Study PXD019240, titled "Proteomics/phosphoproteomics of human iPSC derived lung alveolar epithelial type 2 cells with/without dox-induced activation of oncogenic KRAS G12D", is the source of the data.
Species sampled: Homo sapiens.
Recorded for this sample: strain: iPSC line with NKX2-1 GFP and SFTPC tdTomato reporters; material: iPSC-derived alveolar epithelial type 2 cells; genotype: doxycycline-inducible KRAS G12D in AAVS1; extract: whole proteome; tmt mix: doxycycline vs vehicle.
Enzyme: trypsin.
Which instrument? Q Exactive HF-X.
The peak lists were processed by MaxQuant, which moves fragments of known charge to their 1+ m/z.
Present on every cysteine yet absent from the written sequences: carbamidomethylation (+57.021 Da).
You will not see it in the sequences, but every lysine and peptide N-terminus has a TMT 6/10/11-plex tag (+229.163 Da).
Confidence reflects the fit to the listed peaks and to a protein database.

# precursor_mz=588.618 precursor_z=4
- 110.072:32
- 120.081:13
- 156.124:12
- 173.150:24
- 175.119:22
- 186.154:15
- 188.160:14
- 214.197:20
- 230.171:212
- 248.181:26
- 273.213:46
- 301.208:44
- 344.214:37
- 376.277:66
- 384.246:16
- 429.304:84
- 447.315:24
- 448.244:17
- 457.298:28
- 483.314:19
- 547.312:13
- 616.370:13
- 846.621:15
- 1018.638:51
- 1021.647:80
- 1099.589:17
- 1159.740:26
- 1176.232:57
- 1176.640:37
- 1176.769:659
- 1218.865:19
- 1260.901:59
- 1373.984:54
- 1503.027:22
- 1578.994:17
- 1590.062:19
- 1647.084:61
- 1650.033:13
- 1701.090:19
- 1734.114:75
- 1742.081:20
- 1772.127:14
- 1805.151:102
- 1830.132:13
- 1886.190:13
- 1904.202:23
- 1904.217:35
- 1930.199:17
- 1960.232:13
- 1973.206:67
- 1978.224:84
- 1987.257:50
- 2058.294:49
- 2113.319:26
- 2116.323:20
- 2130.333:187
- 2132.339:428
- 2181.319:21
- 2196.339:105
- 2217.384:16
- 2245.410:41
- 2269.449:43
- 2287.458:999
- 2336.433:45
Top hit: AM[Oxidation]VASGSELGKKLK
Probability correct: 90%
Chemical formula: C93[13C]16H191N21[15N]4O28S; Share of listed intensity explained: 22%; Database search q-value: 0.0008; Organism: Homo sapiens; Residues the ladder does not order: G10-K11, K12-L13
Labelled peaks: y1 376.277; y3 846.621; y5 1260.901; y6 1373.984; y7 1503.027; y8 1590.062; y9 1647.084; y10 1734.114; y11 1805.151; y12 1904.217; b1 301.208; b2 448.244; b3 547.312; y13-CH4SO 1987.257; b2-CH4SO 384.246; b3-CH4SO 483.314; a1 273.213; parent++ 1176.232; whole tag 230.171